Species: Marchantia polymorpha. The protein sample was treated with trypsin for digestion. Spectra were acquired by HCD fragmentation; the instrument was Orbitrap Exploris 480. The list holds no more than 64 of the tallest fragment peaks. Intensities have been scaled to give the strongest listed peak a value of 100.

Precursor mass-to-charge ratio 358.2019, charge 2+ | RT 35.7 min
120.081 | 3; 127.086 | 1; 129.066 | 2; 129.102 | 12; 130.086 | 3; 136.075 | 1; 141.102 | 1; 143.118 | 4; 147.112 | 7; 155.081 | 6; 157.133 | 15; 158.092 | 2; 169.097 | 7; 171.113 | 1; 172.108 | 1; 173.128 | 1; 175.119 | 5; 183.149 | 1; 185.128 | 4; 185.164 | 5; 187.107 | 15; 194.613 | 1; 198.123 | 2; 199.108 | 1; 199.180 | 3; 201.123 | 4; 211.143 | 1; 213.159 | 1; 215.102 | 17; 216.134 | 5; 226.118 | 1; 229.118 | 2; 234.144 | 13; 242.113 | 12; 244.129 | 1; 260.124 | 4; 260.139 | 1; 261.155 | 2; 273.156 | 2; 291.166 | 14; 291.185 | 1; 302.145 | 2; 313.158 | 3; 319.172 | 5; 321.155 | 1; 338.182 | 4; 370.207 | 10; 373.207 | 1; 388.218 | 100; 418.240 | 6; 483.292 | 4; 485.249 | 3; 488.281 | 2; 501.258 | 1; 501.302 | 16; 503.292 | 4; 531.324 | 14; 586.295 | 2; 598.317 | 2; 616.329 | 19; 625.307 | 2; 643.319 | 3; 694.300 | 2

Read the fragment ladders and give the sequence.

For the precursor at m/z 358.2019 in charge state 2+, the neutral mass is 714.389 Da.

From the C-terminus, the y series, with water plus one proton (19.018) as its origin:
y1 147.112: +128.094 = K
y2 234.144: +87.032 = S
y3 291.166: +57.022 = G
y4 388.218: +97.052 = P
y5 501.302: +113.084 = L/I
y6 616.329: +115.027 = D
Subtract the last y ion from the whole peptide (MH+): 99.07 = V

The matching sequence is VDIPGSK, which has a calculated mass of 714.391 Da. The masses do not tell L from I, so that choice is not read from the ladders.

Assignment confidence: 99%
What each peak is: 147.112 [y1] | 234.144 [y2] | 291.166 [y3] | 388.218 [y4] | 194.613 [y4 2+] | 501.302 [y5] | 616.329 [y6] | 215.102 [b2] | 129.102 [y1-H2O] | 130.086 [y1-NH3] | 216.134 [y2-H2O] | 273.156 [y3-H2O] | 370.207 [y4-H2O] | 483.292 [y5-H2O] | 598.317 [y6-H2O] | 187.107 [a2] | 127.086 [internal PG-CO] | 155.081 [internal PG] | 183.149 [internal IP-CO] | 201.123 [internal DI-CO] | 211.143 [internal IP] | 229.118 [internal DI] | 242.113 [internal PGS]